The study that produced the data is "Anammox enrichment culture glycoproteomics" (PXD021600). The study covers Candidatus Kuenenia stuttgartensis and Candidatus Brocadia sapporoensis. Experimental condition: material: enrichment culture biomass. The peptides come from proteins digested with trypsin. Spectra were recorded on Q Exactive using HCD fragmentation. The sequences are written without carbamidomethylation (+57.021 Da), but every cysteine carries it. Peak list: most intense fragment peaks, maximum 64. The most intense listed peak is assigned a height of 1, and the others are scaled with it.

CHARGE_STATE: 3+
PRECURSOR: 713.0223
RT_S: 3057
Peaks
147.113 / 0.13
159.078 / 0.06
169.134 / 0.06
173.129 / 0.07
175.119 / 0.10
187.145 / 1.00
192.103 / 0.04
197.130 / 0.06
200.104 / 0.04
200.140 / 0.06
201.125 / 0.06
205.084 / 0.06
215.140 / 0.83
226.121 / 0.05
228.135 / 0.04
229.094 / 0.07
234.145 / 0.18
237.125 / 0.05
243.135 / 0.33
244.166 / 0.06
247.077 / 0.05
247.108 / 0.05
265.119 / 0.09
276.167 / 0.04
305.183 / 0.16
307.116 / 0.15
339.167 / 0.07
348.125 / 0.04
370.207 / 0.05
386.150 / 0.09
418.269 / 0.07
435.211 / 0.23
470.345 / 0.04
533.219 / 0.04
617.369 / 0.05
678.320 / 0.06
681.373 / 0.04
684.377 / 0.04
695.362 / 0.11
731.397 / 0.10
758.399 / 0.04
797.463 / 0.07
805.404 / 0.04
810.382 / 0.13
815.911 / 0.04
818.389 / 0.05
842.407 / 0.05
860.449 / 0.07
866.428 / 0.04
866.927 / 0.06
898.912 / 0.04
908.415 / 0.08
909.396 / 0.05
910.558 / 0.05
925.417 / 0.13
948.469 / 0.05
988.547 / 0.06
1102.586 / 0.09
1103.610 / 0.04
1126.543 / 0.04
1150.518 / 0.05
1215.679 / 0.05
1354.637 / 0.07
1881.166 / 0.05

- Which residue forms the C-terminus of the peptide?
  Lysine, symbol K.

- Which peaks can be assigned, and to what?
  147.113: y_1, 234.145: y_2, 305.183: y_3, 418.269: y_4, 617.369: y_6, 731.397: y_7, 860.449: y_8, 988.547: y_9, 1102.586: y_10, 1215.679: y_11, 758.399: y_14^2, 815.911: y_15^2, 866.428: y_16^2, 243.135: b_2, 201.125: y_4-17^2, 908.415: b_16-17^2, 215.140: a_2, 866.927: y_16^2 13C

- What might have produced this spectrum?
  LEYTDNDALNKENAQLASK
Estimated confidence: almost certain, 99%

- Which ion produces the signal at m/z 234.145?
  m/z: 234.145 | Ion: y_2 | Description: the last 2 residues (SK), charge 1+